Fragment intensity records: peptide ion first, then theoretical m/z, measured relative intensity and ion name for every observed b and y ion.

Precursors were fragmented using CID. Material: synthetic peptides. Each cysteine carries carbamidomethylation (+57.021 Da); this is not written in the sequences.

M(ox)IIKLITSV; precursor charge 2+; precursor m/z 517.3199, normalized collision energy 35
205.118 50 y(2)
261.127 45 b(2)
306.166 45 y(3)
364.741 2 b(6)²⁺
374.211 36 b(3)
387.260 17 y(7)²⁺
415.264 18 b(7)²⁺
419.250 6 y(4)
443.802 6 y(8)²⁺
458.780 81 b(8)²⁺
502.306 11 b(4)
532.334 7 y(5)
615.390 12 b(5)
660.429 39 y(6)
728.474 96 b(6)
773.513 100 y(7)
829.522 81 b(7)
886.597 2 y(8)
916.554 27 b(8)

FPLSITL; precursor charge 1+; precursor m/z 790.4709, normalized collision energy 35
233.150 4 y(2)
245.128 9 b(2)
346.234 2 y(3)
358.213 26 b(3)
433.266 4 y(4)
445.245 44 b(4)
546.350 16 y(5)
558.329 91 b(5)
643.403 22 y(6)
659.376 100 b(6)

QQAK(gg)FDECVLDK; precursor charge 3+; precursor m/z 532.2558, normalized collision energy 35
237.650 1 y(4)²⁺
257.124 4 b(2)
262.140 38 y(2)
285.653 1 b(4)²⁺
317.665 9 y(5)²⁺
328.162 10 b(3)
359.188 4 b(5)²⁺
375.224 37 y(3)
382.186 18 y(6)²⁺
416.701 15 b(6)²⁺
439.700 31 y(7)²⁺
474.292 44 y(4)
481.222 5 b(7)²⁺
513.234 100 y(8)²⁺
561.238 2 b(8)²⁺
570.299 2 b(4)
610.772 5 b(9)²⁺
634.323 96 y(5)
667.314 5 b(10)²⁺
669.822 56 y(10)²⁺
717.368 2 b(5)
724.827 8 b(11)²⁺
733.851 3 y(11)²⁺
763.365 65 y(6)
832.395 2 b(6)
878.392 42 y(7)
1025.461 12 y(8)

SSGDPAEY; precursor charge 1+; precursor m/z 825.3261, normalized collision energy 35
311.124 2 y(2)
347.120 2 b(4)
444.173 1 b(5)
479.214 45 y(4)
515.210 15 b(6)
594.241 2 y(5)
644.252 100 b(7)
651.262 4 y(6)

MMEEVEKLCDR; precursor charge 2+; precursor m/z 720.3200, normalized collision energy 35
263.088 6 b(2)
290.146 5 y(2)
346.181 2 y(5)²⁺
392.131 16 b(3)
410.703 3 y(6)²⁺
450.177 46 y(3)
460.237 14 y(7)²⁺
521.173 24 b(4)
524.758 25 y(8)²⁺
563.261 72 y(4)
575.751 9 b(9)²⁺
589.280 72 y(9)²⁺
620.242 21 b(5)
633.264 7 b(10)²⁺
654.800 52 y(10)²⁺
691.356 91 y(5)
749.284 14 b(6)
820.398 100 y(6)
877.379 8 b(7)
919.467 66 y(7)
990.463 27 b(8)
1048.509 37 y(8)
1150.494 6 b(9)
1177.552 37 y(9)
1265.521 39 b(10)
1308.592 8 y(10)

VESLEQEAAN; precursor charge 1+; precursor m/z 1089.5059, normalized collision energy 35
532.236 3 y(5)
558.277 2 b(5)
661.279 2 y(6)
686.336 6 b(6)
774.363 1 y(7)
815.378 17 b(7)
861.395 6 y(8)
886.415 35 b(8)
957.452 100 b(9)

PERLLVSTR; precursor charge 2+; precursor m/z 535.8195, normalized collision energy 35
175.119 13 y(1)
227.103 5 b(2)
276.167 4 y(2)
305.190 3 b(5)²⁺
354.724 5 b(6)²⁺
363.199 13 y(3)
383.204 15 b(3)
398.240 3 b(7)²⁺
422.772 100 y(7)²⁺
448.764 4 b(8)²⁺
462.267 18 y(4)
487.293 13 y(8)²⁺
496.288 14 b(4)
575.351 18 y(5)
609.372 13 b(5)
688.435 41 y(6)
708.440 23 b(6)
795.472 9 b(7)
896.520 15 b(8)

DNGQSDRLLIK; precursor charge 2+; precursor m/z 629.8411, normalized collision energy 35
230.077 1 b(2)
260.197 9 y(2)
373.281 2 y(3)
415.157 2 b(4)
486.365 11 y(4)
500.246 4 b(9)²⁺
502.189 1 b(5)
515.306 10 y(9)²⁺
556.788 1 b(10)²⁺
572.328 100 y(10)²⁺
617.216 5 b(6)
642.466 18 y(5)
757.493 3 y(6)
773.317 4 b(7)
844.525 9 y(7)
886.401 9 b(8)
972.584 2 y(8)
999.485 37 b(9)
1029.605 2 y(9)
1112.569 38 b(10)

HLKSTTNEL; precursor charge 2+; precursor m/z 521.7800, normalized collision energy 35
233.642 9 b(4)²⁺
251.150 70 b(2)
261.145 4 y(2)
284.166 2 b(5)²⁺
334.690 2 b(6)²⁺
375.187 8 y(3)
379.245 7 b(3)
391.711 23 b(7)²⁺
456.233 100 b(8)²⁺
466.277 5 b(4)
476.235 13 y(4)
567.325 5 b(5)
577.283 5 y(5)
664.315 7 y(6)
668.373 11 b(6)
782.416 32 b(7)
792.410 80 y(7)
905.494 39 y(8)
911.458 3 b(8)

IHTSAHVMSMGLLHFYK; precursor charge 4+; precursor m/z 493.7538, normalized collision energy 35
198.773 2 y(4)³⁺
249.470 1 b(7)³⁺
251.150 20 b(2)
274.162 1 y(6)³⁺
297.655 10 y(4)²⁺
310.176 5 y(2)
324.167 15 b(6)²⁺
336.849 1 y(8)³⁺
352.198 1 b(3)
354.197 7 y(5)²⁺
365.841 1 b(10)³⁺
373.701 10 b(7)²⁺
384.848 1 b(11)³⁺
409.540 3 y(10)³⁺
410.739 1 y(6)²⁺
422.542 2 b(12)³⁺
439.230 7 b(4)
442.563 3 y(11)³⁺
457.245 12 y(3)
482.737 5 b(9)²⁺
504.770 3 y(8)²⁺
505.923 5 b(14)³⁺
510.267 4 b(5)
511.928 2 y(13)³⁺
540.939 7 y(14)³⁺
548.257 21 b(10)²⁺
554.946 9 b(15)³⁺
574.622 100 y(15)³⁺
576.768 8 b(11)²⁺
594.303 17 y(4)
609.301 6 b(16)³⁺
613.807 45 y(10)²⁺
620.308 17 y(16)³⁺
633.310 15 b(12)²⁺
647.326 9 b(6)
663.341 19 y(11)²⁺
689.852 1 b(13)²⁺
707.388 8 y(5)
731.870 3 y(12)²⁺
758.382 1 b(14)²⁺
767.389 2 y(13)²⁺
810.905 1 y(14)²⁺
877.435 5 b(8)
1095.507 2 b(10)

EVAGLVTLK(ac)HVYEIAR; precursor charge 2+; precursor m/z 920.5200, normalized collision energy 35
300.155 1 b(3)
357.177 2 b(4)
359.240 12 y(3)
470.261 10 b(5)
488.283 13 y(4)
529.293 4 y(8)²⁺
569.329 8 b(6)
585.835 3 y(9)²⁺
595.351 2 b(11)²⁺
636.359 14 y(10)²⁺
651.346 38 y(5)
670.377 4 b(7)
676.882 3 b(12)²⁺
685.893 12 y(11)²⁺
741.404 3 b(13)²⁺
742.435 10 y(12)²⁺
750.414 30 y(6)
770.946 28 y(13)²⁺
783.461 6 b(8)
797.946 5 b(14)²⁺
806.464 22 y(14)²⁺
855.999 8 y(15)²⁺
887.473 90 y(7)
953.567 9 b(9)
1057.579 73 y(8)
1090.625 13 b(10)
1170.663 35 y(9)
1189.694 18 b(11)
1271.711 100 y(10)
1352.757 7 b(12)
1370.779 39 y(11)
1481.800 10 b(13)
1483.863 3 y(12)
1540.885 3 y(13)
1594.884 4 b(14)
1611.922 2 y(14)
1665.921 6 b(15)

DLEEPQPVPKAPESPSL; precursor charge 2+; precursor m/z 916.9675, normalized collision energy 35
316.187 19 y(3)
358.161 5 b(3)
403.219 9 y(4)
487.203 14 b(4)
629.314 56 y(6)
673.869 100 y(13)²⁺
700.351 18 y(7)
712.315 24 b(6)
715.862 3 b(13)²⁺
738.391 12 y(14)²⁺
759.378 4 b(14)²⁺
802.912 12 y(15)²⁺
807.904 6 b(15)²⁺
809.368 3 b(7)
828.446 4 y(8)
851.420 19 b(16)²⁺
859.454 6 y(16)²⁺
908.436 40 b(8)
925.499 97 y(9)
1005.489 3 b(9)
1024.567 3 y(10)
1121.620 99 y(11)
1133.584 7 b(10)
1204.621 62 b(11)
1249.679 1 y(12)
1346.731 46 y(13)
1430.716 20 b(13)
1475.774 2 y(14)
1517.748 40 b(14)

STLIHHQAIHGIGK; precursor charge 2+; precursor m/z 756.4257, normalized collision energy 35
302.171 9 b(3)
317.218 7 y(3)
374.240 32 y(4)
415.255 5 b(4)
480.772 7 y(9)²⁺
511.299 46 y(5)
549.302 61 y(10)²⁺
552.314 35 b(5)
569.809 11 b(10)²⁺
598.320 91 b(11)²⁺
605.844 30 y(11)²⁺
624.383 18 y(6)
654.862 100 b(12)²⁺
662.386 26 y(12)²⁺
683.373 39 b(13)²⁺
689.373 30 b(6)
695.420 32 y(7)
712.910 9 y(13)²⁺
817.432 21 b(7)
823.478 28 y(8)
888.469 25 b(8)
960.537 91 y(9)
1001.553 67 b(9)
1097.596 61 y(10)
1138.612 40 b(10)
1195.633 11 b(11)
1210.680 4 y(11)
1308.717 16 b(12)

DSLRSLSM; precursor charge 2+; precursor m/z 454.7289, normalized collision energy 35
150.058 33 y(1)
203.066 8 b(2)
237.090 75 y(2)
316.150 2 b(3)
336.687 1 b(6)²⁺
350.174 3 y(3)
353.699 2 y(6)²⁺
380.203 18 b(7)²⁺
397.215 4 y(7)²⁺
437.206 89 y(4)
472.251 15 b(4)
559.283 5 b(5)
593.308 22 y(5)
672.367 100 b(6)
706.392 20 y(6)
759.400 76 b(7)